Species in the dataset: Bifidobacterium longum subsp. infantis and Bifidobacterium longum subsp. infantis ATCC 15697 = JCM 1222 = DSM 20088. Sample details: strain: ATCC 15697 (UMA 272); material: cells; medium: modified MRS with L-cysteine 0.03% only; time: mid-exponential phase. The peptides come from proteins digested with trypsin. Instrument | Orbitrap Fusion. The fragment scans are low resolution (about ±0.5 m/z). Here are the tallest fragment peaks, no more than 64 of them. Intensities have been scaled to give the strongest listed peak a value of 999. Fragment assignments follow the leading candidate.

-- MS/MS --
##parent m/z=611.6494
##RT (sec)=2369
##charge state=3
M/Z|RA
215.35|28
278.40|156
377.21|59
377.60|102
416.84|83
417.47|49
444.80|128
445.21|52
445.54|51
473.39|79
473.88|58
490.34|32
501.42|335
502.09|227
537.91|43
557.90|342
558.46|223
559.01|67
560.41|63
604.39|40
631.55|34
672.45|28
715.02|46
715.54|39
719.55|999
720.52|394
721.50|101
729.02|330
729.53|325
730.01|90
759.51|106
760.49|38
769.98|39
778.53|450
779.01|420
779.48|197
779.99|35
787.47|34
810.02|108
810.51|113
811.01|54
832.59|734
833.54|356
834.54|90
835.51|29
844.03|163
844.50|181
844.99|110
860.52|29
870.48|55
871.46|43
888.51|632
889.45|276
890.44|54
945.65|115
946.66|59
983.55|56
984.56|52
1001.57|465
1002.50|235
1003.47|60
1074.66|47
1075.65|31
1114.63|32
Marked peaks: 215.35 -> b2 | 278.40 -> y2 | 377.21 -> y3 | 416.84 -> y7(2+) | 444.80 -> b8(2+) | 490.34 -> y4 | 501.42 -> b9(2+) | 537.91 -> y9(2+) | 557.90 -> b10(2+) | 560.41 -> b5 | 604.39 -> y5 | 672.45 -> b12(2+) | 719.55 -> y6 | 720.52 -> y6 isotope | 729.02 -> b13(2+) | 759.51 -> b7 | 760.49 -> b7 isotope | 778.53 -> b14(2+) | 810.02 -> y14(2+) | 832.59 -> y7 | 833.54 -> y7 isotope | 844.03 -> b15(2+) | 870.48 -> b8-H2O | 888.51 -> b8 | 889.45 -> b8 isotope | 945.65 -> y8 | 946.66 -> y8 isotope | 983.55 -> b9-H2O | 1001.57 -> b9 | 1002.50 -> b9 isotope | 1074.66 -> y9 | 1075.65 -> y9 isotope | 1114.63 -> b10
Candidate: ITETDAQELIDNIVMK (0.50); alternatively ITETDAQEIIDNLVMK (0.50)
The I/L forms fit the peaks equally well.